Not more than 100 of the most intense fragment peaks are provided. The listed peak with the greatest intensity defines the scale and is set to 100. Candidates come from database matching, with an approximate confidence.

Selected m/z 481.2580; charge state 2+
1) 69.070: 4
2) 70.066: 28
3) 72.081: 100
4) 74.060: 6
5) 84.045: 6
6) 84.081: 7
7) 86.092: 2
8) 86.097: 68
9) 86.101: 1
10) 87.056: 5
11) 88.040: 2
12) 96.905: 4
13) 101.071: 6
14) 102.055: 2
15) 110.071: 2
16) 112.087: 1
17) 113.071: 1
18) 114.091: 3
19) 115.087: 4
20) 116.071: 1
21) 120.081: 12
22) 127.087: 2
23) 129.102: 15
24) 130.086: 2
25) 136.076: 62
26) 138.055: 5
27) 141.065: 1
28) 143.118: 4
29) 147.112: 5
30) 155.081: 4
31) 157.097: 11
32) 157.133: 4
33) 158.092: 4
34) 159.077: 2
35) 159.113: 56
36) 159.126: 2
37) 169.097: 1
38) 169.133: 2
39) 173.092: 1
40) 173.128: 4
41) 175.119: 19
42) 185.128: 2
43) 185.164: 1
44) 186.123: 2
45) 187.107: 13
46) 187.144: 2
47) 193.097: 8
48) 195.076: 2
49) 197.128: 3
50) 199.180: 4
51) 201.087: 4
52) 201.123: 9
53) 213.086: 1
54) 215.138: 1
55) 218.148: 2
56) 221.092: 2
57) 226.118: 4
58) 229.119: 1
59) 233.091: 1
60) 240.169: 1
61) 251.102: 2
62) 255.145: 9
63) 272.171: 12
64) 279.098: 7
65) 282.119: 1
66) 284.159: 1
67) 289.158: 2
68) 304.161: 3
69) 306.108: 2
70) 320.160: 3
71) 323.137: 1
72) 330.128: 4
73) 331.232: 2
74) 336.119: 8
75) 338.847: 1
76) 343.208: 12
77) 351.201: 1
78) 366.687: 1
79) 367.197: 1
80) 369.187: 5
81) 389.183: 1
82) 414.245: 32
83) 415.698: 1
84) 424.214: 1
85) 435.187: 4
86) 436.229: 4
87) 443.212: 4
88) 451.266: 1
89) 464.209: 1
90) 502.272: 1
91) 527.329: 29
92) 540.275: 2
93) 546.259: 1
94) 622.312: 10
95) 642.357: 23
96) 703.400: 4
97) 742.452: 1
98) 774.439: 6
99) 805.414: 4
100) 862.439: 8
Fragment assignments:
ion	m/z
y1	175.119
y2	272.171
y3	343.208
y4	414.245
y5	527.329
y6	642.357
y7	805.414
y8	862.439
b2	157.097
b3	320.160
b4	435.187
y1-NH3	158.092
y2-NH3	255.145
a2	129.102
internal LA-CO	157.133
internal AP	169.097
internal LA	185.128
internal GY-CO	193.097
internal DL-CO	201.123
internal GY	221.092
internal DL	229.119
internal YD-CO	251.102
internal YD	279.098
internal GYD	336.119
immonium P	70.066
immonium V	72.081
immonium L/I	86.097
immonium D	88.040
immonium R-NH3	112.087
immonium Y	136.076
Top hit: VGYDLAAPR
P(correct): 99%
Competing matches: none
Calculated mass: 960.5029 Da | Error: -1.5 ppm | Residues whose order the peaks leave open: none

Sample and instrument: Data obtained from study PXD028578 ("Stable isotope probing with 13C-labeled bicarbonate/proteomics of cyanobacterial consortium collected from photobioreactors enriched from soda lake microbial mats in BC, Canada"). The biological material was derived from Phormidium sp. OSCR. The sample: material: cell pellet; treatment: 13C-bicarbonate (2% 13C); setting: stirred photobioreactor, 16:8 h light:dark. Peptides were produced with trypsin as the protease. Fragmentation was carried out by HCD, with Q Exactive as the instrument.